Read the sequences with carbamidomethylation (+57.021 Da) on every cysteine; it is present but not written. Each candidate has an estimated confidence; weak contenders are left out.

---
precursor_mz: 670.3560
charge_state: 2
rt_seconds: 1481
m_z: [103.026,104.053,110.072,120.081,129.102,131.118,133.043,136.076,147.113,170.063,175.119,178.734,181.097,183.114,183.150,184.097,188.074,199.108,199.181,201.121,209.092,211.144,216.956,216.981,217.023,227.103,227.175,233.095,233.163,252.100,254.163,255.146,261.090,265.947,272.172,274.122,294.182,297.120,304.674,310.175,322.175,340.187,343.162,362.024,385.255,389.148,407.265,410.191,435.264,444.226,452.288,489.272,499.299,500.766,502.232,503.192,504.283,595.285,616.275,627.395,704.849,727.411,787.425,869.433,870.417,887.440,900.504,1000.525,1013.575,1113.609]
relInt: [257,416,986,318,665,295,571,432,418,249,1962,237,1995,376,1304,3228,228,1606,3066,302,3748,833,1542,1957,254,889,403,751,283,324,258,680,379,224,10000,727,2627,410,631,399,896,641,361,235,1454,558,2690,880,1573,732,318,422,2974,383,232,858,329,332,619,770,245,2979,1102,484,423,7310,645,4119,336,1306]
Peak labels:
m/z 175.119: y1 +R
m/z 272.172: y2 +P
m/z 385.255: y3 +I
m/z 499.299: y4 +N
m/z 727.411: y5 +K(succ)
m/z 887.440: y6 +C
m/z 444.226: y6++
m/z 1000.525: y7 +I
m/z 500.766: y7++
m/z 1113.609: y8 +I
m/z 227.103: b2 +EP
m/z 340.187: b3 +I
m/z 254.163: y2-H2O
m/z 255.146: y2-NH3
m/z 870.417: y6-NH3
m/z 209.092: b2-H2O
m/z 322.175: b3-H2O
m/z 435.264: b4-H2O
m/z 595.285: b5-H2O
m/z 199.108: a2
m/z 183.150: internal PI-CO
m/z 199.181: internal II-CO
m/z 211.144: internal PI
m/z 227.175: internal II
m/z 274.122: internal IC
m/z 343.162: internal K(succ)N
m/z 389.148: internal CK(succ)
m/z 502.232: internal ICK(succ)
m/z 503.192: internal CK(succ)N
m/z 616.275: internal ICK(succ)N
m/z 133.043: imm(C(cam))
Assignment: EPIICK(succ)NIPR (0.99)
PTMs: succinylation on K6; Monoisotopic mass: 1338.6966 Da; Backbone bonds with an ion: 8 of 9; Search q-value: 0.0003; Species: Mus musculus; Order taken from the database: E1-P2

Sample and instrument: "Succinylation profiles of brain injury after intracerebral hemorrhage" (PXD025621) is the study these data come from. Source organism: Mus musculus. The sample: strain: C57BL/6; material: brain tissue; treatment: sham (saline injection); time: 3 days after surgery; extract: succinyllysine-enriched peptides. Digestion was done with trypsin. The measurements used Q Exactive HF as the mass spectrometer and HCD for fragmentation.